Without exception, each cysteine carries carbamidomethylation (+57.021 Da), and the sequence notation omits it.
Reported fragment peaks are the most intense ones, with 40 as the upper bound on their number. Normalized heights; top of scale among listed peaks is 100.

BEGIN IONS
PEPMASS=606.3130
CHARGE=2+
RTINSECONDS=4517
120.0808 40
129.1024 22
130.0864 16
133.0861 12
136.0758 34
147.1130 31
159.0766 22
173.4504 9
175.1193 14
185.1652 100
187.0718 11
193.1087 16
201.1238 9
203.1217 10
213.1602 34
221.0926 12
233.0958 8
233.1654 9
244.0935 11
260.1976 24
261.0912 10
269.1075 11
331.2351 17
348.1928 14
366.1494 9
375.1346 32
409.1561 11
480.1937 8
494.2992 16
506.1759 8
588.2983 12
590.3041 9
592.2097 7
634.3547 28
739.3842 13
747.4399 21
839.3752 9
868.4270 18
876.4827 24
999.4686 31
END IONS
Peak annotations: 147.11 y1 +K; 260.20 y2 +I; 331.24 y3 +A; 494.30 y4 +Y; 739.38 y6 +NM; 868.43 y7 +E; 999.47 y8 +M; 213.16 b2 +IV; 129.10 y1-H2O; 130.09 y1-NH3; 185.17 a2; 233.10 int ME-CO; 244.09 int EN; 261.09 int ME; 348.19 int YAI; 366.15 int MYA; 375.13 int MEN; 409.16 int NMY; 480.19 int NMYA; 506.18 int MENM; 136.08 immonium Y
Call: IVMENMYAIK (confident, 99%)
PTMs: none | Molecular formula: C54H90N12O15S2 | Monoisotopic mass: 1210.6090 Da | Precursor error: +2.0 ppm | Intensity explained: 62% | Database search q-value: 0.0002 | Protein: Delta-aminolevulinic acid dehydratase (hemB, D5RD86) | Location: 292-301 | Precursor neutral mass: 1210.611 Da

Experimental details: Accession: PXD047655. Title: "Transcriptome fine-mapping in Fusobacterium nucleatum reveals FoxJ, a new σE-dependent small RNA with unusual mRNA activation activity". The sample was sourced from Fusobacterium nucleatum subsp. nucleatum ATCC 23726. Sample conditions: strain: ATCC 23726; material: cells; genome: NZ_CP028109.1. Digestion: trypsin. MS/MS on Orbitrap Fusion, fragmentation by HCD.